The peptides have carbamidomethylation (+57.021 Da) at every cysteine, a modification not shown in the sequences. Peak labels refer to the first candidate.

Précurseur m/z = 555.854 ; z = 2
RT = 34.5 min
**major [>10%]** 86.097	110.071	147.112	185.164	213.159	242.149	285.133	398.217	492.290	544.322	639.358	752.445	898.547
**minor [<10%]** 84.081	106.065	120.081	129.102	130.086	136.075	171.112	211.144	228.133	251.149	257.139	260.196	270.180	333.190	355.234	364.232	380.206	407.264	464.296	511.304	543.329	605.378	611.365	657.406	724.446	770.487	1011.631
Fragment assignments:
| m/z | ion |
|---|---|
| 84.08 | Imm-K-NH3 |
| 86.10 | Imm-L/I |
| 110.07 | Imm-H |
| 120.08 | Imm-F |
| 129.10 | y1-H2O |
| 130.09 | y1-NH3 |
| 147.11 | y1 |
| 171.11 | internal-LG |
| 185.16 | a2 |
| 213.16 | b2 |
| 242.15 | internal-LGA |
| 251.15 | internal-LH |
| 257.14 | internal-HF-CO |
| 260.20 | y2 |
| 270.18 | b3 |
| 285.13 | internal-HF |
| 355.23 | internal-LGAL |
| 364.23 | internal-LLH |
| 398.22 | internal-LHF |
| 407.26 | y3 |
| 511.30 | internal-LLHF |
| 544.32 | y4 |
| 657.41 | y5 |
| 770.49 | y6 |
| 898.55 | y8 |
| 1011.63 | y9 |
Leading candidate: VLGALLHFLK
Chance of being right: 99%
Calculated monoisotopic mass: 1109.6961 Da
Explained intensity: 79%
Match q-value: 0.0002
Observed mass: 1109.693 Da

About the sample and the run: Digested with trypsin. Acquisition: HCD on Q Exactive HF.